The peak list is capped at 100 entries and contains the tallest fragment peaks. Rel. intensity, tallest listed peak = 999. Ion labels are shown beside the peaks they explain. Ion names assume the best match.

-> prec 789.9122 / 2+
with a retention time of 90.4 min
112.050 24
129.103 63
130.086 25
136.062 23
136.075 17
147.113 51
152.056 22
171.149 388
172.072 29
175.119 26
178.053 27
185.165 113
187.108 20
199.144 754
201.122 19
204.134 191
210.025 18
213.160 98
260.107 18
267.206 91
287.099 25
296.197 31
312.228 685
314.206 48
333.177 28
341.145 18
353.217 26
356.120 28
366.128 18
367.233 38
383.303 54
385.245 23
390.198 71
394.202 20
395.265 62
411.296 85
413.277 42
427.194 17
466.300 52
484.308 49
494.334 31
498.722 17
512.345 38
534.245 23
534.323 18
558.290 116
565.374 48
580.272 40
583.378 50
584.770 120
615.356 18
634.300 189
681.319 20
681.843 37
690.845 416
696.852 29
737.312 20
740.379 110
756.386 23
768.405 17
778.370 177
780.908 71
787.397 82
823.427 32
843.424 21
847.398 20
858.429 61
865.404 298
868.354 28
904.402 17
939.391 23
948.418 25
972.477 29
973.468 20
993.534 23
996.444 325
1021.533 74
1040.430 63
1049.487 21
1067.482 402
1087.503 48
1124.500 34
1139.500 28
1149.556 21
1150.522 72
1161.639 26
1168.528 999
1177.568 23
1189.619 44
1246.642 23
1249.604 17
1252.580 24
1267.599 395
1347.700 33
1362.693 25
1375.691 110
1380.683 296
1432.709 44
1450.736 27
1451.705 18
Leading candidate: unidentified
Observed mass: 1577.810 Da

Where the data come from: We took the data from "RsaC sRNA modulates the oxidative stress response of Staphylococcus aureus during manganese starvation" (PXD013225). This one is from Staphylococcus aureus. Cytoplasmic protein extracts from cells grown 6 h, trypsin digestion, label-free spectral count nanoLC-MS/MS (TripleTOF 5600 or Q Exactive), in triplicate. Sample details: material: cytoplasmic proteins; method: label-free nanoLC-MS/MS. Digestion of the proteins employed trypsin.